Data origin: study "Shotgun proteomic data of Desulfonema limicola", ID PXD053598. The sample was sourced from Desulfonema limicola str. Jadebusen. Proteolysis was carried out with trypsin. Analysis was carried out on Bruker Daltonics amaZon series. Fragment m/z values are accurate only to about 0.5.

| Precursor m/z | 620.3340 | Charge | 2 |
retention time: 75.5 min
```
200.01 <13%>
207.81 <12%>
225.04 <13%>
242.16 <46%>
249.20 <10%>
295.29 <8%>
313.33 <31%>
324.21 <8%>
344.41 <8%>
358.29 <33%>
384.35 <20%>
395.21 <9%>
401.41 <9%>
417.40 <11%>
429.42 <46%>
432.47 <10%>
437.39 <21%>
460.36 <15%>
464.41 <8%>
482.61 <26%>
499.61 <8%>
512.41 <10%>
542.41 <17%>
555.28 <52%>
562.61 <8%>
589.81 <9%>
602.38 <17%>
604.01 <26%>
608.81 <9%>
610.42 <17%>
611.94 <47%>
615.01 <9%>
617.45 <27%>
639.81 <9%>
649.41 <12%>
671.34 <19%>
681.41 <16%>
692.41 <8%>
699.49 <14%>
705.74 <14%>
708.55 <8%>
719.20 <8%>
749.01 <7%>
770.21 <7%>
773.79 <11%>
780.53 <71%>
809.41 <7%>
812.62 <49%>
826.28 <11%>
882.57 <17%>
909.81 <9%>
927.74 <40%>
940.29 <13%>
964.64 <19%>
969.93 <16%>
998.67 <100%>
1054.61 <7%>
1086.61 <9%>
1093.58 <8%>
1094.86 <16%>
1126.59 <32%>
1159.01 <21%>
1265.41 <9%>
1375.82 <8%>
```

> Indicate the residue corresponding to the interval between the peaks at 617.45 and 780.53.
They sit 163.08 apart, and that matches tyrosine (Y) (residue mass 163.06).

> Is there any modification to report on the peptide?
No reportable modification.

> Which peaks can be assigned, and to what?
m/z 998.67: y9
m/z 780.53: y7
m/z 242.16: b2
m/z 927.74: y8
m/z 1126.59: y10
m/z 313.33: b3
m/z 617.45: y6
m/z 542.41: y5-18
m/z 460.36: b4
m/z 225.04: b2-17
m/z 432.47: y4
m/z 1093.58: b10
m/z 295.29: b3-18
m/z 464.41: y8^2+

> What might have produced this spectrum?
IQAFYGQTLAK, 99%